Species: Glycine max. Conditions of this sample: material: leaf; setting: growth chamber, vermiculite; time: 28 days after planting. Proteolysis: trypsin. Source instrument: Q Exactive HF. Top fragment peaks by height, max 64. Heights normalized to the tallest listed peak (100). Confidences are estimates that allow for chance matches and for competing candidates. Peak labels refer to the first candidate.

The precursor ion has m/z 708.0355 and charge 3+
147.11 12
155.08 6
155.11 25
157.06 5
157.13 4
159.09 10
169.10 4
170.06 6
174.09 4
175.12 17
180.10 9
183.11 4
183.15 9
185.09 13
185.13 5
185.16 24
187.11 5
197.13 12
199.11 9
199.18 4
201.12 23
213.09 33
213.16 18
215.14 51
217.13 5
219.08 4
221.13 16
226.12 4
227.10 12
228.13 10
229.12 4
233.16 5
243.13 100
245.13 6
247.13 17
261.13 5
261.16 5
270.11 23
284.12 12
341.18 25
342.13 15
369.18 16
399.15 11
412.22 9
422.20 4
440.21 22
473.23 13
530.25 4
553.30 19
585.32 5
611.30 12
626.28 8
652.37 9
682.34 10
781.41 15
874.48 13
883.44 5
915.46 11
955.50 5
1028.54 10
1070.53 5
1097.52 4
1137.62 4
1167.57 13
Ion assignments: b2 (243.13), a2 (215.14), int PDG (270.11), int PDGVAI (553.30), y2 (247.13), int VPDG (369.18), b8 (781.41), int PED (342.13), y4 (473.23), b6 (611.30), int GPE (284.12), int GPED (399.15), int GVA (228.13), y6-H2O (626.28), y2-H2O (229.12), y5 (530.25)
Best match: LEVPDGVAIVDKEINGPEDL
Assignment confidence: strong, 90%
PTMs: none
Calculated monoisotopic mass: 2121.0841 Da
Mass error: +0.3 ppm
Share of listed intensity explained: 41%
Bonds covered: 6 of 19
Protein: UTP--glucose-1-phosphate uridylyltransferase (LOC100790112, I1MBR7)
Protein positions: 450-469
Taxon: Glycine max